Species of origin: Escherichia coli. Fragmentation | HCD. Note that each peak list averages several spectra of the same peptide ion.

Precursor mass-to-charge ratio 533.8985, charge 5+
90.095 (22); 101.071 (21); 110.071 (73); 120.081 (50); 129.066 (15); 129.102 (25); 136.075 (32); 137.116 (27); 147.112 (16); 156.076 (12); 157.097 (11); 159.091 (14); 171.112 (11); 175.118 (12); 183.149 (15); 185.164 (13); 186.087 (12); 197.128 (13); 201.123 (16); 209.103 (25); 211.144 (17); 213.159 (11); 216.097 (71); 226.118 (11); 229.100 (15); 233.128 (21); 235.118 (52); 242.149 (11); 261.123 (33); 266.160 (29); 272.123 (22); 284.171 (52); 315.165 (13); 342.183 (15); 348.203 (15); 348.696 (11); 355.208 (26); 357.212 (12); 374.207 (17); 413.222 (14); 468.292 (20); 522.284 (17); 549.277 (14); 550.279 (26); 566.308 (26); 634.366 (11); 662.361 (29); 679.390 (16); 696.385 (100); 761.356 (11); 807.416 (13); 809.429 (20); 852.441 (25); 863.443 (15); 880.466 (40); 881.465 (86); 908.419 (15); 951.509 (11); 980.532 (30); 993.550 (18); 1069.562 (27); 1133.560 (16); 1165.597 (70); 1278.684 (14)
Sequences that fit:
#1 QLR(+10)TNVPHIFAIGDIVGQPMLAHK | 90%
PTMs: a heavy SILAC label on R3; Calculated monoisotopic mass: 2664.4562 Da; Source protein: Dihydrolipoyl dehydrogenase (lpdA, P0A9P0)
Labelled peaks: a1 = 101.071; immonium H = 110.071; immonium F = 120.081; y1-H2O = 129.102; y1 = 147.112; b2 = 242.149; y2-H2O = 266.160; y2 = 284.171; int(TNV) = 315.165; int(PML) = 342.183; int(PHI) = 348.203; y6²⁺ = 348.696; y3 = 355.208; b9³⁺ = 357.212; int(PMLA) = 413.222; y4 = 468.292; int(PMLAH) = 550.279; int(PHIFA) = 566.308; int(PHIFAI) = 679.390; y6 = 696.385; y7-NH3 = 807.416; y8 = 881.465; y9 = 980.532